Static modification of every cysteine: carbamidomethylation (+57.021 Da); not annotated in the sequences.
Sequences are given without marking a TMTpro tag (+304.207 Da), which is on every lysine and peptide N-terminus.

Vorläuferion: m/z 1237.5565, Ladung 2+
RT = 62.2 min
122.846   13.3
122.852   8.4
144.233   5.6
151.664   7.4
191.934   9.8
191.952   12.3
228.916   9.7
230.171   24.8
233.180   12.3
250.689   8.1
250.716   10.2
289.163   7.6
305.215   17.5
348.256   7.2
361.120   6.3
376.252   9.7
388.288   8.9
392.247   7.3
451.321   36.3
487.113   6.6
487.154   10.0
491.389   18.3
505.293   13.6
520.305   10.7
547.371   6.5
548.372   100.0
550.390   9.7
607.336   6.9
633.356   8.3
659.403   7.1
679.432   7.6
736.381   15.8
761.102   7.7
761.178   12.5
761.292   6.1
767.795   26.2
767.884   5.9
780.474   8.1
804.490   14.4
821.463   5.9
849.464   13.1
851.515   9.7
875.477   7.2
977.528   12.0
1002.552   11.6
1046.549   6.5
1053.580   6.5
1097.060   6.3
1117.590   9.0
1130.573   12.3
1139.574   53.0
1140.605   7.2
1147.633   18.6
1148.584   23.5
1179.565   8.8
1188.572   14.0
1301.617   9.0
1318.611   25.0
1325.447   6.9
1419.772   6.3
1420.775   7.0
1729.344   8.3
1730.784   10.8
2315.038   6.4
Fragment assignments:
* 451.321 = y1 +K
* 548.372 = y2 +P
* 804.490 = y5 +GAQ
* 392.247 = b1 +S
* 520.305 = b2 +Q
* 607.336 = b3 +S
* 736.381 = b4 +E
* 849.464 = b5 +L
* 977.528 = b6 +Q
* 659.403 = y3-NH3
* 1002.552 = y7-H3PO4
* 1117.590 = y8-H3PO4
* 1046.549 = b7-H3PO4
* 1188.572 = parent-H3PO4(2+)
* 305.215 = whole tag
Peptide call: SQSELQS(ph)DDS(ph)EGAQPK
Probability correct: 99%
Next best: nothing close
Mods: phosphorylation on S7 and phosphorylation on S10
Elemental formula: C83[13C]14H160N22[15N]4O44P2
Monoisotopic mass: 2473.0908 Da
Precursor error: +3.1 ppm
Explained intensity: 34%
Taxon: Mus musculus
Neutral mass: 2473.098 Da

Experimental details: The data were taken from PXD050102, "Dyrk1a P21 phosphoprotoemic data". Sample: Mus musculus. Experimental condition: material: whole brain; time: postnatal day 21; extract: phosphopeptide immunoaffinity enrichment. The peptides come from proteins digested with trypsin. Fragment spectra were generated by HCD and measured on Orbitrap Fusion.